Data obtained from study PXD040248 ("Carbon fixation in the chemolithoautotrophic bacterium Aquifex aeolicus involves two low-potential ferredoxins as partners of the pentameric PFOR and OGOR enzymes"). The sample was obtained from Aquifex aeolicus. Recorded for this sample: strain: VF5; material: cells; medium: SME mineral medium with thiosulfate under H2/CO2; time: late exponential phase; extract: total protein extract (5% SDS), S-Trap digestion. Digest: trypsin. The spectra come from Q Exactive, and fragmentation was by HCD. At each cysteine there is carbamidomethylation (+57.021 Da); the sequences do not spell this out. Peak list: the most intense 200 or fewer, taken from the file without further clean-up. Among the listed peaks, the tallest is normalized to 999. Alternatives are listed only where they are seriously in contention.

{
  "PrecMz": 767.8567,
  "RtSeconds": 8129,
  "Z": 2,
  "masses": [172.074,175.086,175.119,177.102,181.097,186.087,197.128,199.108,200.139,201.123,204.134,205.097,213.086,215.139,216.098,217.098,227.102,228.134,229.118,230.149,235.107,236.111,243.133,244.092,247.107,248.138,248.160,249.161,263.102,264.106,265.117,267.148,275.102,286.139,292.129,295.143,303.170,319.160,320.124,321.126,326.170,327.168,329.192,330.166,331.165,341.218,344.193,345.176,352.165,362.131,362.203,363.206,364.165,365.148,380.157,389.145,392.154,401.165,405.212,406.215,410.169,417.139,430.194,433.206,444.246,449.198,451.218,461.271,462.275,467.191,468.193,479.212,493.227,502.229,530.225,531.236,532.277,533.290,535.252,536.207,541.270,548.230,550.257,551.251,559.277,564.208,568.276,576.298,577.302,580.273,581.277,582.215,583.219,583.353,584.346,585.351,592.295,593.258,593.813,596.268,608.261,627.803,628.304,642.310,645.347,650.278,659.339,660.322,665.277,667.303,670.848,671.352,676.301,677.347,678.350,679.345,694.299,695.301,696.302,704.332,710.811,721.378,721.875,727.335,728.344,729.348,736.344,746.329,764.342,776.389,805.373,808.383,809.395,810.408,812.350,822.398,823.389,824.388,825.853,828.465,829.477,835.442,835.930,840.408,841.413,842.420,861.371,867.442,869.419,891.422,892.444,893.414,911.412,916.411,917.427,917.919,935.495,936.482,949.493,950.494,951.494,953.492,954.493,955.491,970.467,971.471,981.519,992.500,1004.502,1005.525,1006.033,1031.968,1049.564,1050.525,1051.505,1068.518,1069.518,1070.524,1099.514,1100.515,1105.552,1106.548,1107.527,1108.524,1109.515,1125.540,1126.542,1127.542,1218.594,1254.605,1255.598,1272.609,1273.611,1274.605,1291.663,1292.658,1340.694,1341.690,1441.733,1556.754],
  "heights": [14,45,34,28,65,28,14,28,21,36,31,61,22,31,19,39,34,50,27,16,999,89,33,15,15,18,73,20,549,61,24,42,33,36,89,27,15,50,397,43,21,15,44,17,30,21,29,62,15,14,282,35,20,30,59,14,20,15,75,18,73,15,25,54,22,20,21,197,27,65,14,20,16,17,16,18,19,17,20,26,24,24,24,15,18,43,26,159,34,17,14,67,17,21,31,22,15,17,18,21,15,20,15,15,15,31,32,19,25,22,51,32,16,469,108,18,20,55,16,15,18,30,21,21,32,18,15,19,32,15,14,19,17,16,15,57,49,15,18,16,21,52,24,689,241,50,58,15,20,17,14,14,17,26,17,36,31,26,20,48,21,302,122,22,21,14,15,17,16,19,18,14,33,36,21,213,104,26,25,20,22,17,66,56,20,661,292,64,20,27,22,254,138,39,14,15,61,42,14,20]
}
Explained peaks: 248.160 [y2+], 362.203 [y3+], 461.271 [y4+], 576.298 [y5+], 677.347 [y6+], 840.408 [y7+], 953.492 [y8+], 1068.518 [y9+], 1125.540 [y10+], 1272.609 [y11+], 263.102 [b2+], 410.169 [b3+], 467.191 [b4+], 582.215 [b5+], 695.301 [b6+], 230.149 [y2-H2O+], 344.193 [y3-H2O+], 345.176 [y3-NH3+], 444.246 [y4-NH3+], 559.277 [y5-NH3+], 659.339 [y6-H2O+], 660.322 [y6-NH3+], 822.398 [y7-H2O+], 823.389 [y7-NH3+], 1107.527 [y10-H2O+], 1254.605 [y11-H2O+], 627.803 [y11-H2O++], 564.208 [b5-H2O+], 235.107 [a2+], 667.303 [a6+], 177.102 [int(FG-CO)], 201.123 [int(DL-CO)], 205.097 [int(FG)], 216.098 [int(NT)], 229.118 [int(DL)], 247.107 [int(YT-H2O)], 265.117 [int(YT)], 267.148 [int(FF-CO)], 286.139 [int(GDL)], 295.143 [int(FF)], 320.124 [int(FGD)], 352.165 [int(FFG)], 430.194 [int(TDVN)], 433.206 [int(FGDL)], 479.212 [int(YTDV)], 493.227 [int(DLYT)], 236.111 [a2+ iso1], 249.161 [y2+ iso1], 264.106 [b2+ iso1], 321.126 [int(FGD) iso1], 363.206 [y3+ iso1], 462.275 [y4+ iso1], 468.193 [b4+ iso1], 577.302 [y5+ iso1], 583.219 [b5+ iso1], 628.304 [y11-H2O++ iso1], 678.350 [y6+ iso1], 696.302 [b6+ iso1], 824.388 [y7-NH3+ iso1], 841.413 [y7+ iso1], 842.420 [y7+ iso2], 954.493 [y8+ iso1], 955.491 [y8+ iso2], 1069.518 [y9+ iso1], 1070.524 [y9+ iso2], 1108.524 [y10-H2O+ iso1], 1126.542 [y10+ iso1], 1127.542 [y10+ iso2], 1255.598 [y11-H2O+ iso1], 1273.611 [y11+ iso1], 1274.605 [y11+ iso2]
Candidate sequences:
  DFFGDLYTDVNTK | confident
Calculated mass: 1533.6987 Da; Precursor error: +0.1 ppm; Source protein: 2-isopropylmalate synthase (leuA, O67862); Position in protein: 253-265; Residues the ladder does not order: D1-F2, T12-K13
Likely co-fragmented peptide: YQINIIDTPGHVDFSVEVVR/3 at m/z 767.73, with 175.119 [y1+], 292.129 [b2+], 405.212 [b3+], 950.494 [y8+], 1049.564 [y9+], 1340.694 [y12+], 1441.733 [y13+]